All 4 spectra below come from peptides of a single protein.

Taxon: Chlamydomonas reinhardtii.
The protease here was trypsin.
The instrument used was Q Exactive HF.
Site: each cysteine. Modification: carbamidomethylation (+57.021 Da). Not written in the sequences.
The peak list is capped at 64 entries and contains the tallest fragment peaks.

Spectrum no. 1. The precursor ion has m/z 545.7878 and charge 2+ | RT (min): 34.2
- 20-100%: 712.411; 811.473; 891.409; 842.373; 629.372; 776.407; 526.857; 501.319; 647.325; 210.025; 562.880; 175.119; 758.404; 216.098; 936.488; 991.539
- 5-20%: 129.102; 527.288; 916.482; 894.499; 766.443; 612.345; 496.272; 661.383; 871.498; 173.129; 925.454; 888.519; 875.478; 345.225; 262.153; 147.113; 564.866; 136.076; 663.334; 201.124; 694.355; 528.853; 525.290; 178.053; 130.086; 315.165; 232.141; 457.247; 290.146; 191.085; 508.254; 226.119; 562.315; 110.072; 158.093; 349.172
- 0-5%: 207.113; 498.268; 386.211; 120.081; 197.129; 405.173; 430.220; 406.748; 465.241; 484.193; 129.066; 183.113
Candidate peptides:
* TNVM(+15.99)QGVLGR | 99%
Assigned peaks:
y1 +R 175.119
y2 +G 232.141
y3 +L 345.225
y5 +GV 501.319
y6 +Q 629.372
y7 +M(+15.99) 776.407
y8 +V 875.478
b2 +TN 216.098
b3 +V 315.165
y1-NH3 158.093
y6-NH3 612.345
y7-CH4SO 712.411

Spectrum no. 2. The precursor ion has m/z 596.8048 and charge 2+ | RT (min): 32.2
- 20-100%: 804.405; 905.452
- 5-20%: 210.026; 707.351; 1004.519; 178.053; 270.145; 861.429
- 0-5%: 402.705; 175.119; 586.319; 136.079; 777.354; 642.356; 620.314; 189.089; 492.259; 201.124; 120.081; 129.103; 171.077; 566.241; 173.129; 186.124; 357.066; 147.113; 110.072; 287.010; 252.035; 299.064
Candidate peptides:
* STVTPSQSVMR | 99%
Assigned peaks:
y1 +R 175.119
y4 +SVM 492.259
y5 +Q 620.314
y6 +S 707.351
y7 +P 804.405
y7 2+ 402.705
y8 +T 905.452
y9 +V 1004.519
b2 +ST 189.089
b2-H2O 171.077
b3-H2O 270.145
internal TV-CO 173.129
internal TV 201.124

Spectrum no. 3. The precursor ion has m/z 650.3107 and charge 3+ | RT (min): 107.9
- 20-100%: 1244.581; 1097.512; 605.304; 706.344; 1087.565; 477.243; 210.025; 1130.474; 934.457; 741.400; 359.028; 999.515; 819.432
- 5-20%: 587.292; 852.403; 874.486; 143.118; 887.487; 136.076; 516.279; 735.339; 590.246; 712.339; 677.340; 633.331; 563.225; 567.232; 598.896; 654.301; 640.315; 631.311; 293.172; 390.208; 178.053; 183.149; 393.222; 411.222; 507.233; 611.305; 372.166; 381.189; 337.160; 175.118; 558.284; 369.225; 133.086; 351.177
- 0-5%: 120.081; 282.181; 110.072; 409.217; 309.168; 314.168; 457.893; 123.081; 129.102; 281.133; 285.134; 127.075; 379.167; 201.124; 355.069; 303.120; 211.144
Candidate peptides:
* GIYFSHFYDLTQSSQR | 99%
Assigned peaks:
y1 +R 175.118
y3 +SQ 390.208
y4 +S 477.243
y5 +Q 605.304
y6 +T 706.344
y7 +L 819.432
y8 +D 934.457
y9 +Y 1097.512
y10 +F 1244.581
b7 852.403
b9 +YD 1130.474
y5-H2O 587.292
a2 143.118
internal HF 285.134
internal FSH 372.166
internal HFYD 563.225
imm. H 110.072
imm. F 120.081
imm. Y 136.076

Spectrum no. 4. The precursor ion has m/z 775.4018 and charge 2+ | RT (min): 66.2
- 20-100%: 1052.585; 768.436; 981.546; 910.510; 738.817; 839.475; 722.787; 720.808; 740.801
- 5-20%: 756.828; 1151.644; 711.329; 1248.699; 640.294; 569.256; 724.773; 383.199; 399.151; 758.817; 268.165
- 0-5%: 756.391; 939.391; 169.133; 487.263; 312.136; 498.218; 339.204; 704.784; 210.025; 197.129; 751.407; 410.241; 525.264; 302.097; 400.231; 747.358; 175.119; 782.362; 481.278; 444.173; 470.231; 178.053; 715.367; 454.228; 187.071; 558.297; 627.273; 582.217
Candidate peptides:
* DADPVAAAAPLASPQR | 99%
Assigned peaks:
y1 +R 175.119
y3 +PQ 400.231
y4 +S 487.263
y5 +A 558.297
y7 +PL 768.436
y8 +A 839.475
y9 +A 910.510
y10 +A 981.546
y11 +A 1052.585
y12 +V 1151.644
y13 +P 1248.699
b2 +DA 187.071
b3 +D 302.097
b4 +P 399.151
b5 +V 498.218
b6 +A 569.256
b7 +A 640.294
b8 +A 711.329
b9 +A 782.362
y3-NH3 383.199
y4-NH3 470.231
y7-NH3 751.407
internal PV-CO 169.133
internal PV 197.129
internal PVA 268.165
internal PVAA 339.204
internal PVAAA 410.241
internal PVAAAA 481.278

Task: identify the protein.
SAC domain-containing protein (CHLRE_09g388750v5, A0A2K3DDN4).

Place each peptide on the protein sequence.
STVTPSQSVMR (43-53), GIYFSHFYDLTQSSQR (134-149), DADPVAAAAPLASPQR (154-169), TNVMQGVLGR (409-418).

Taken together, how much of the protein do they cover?
8% of the sequence (53 out of 640 residues).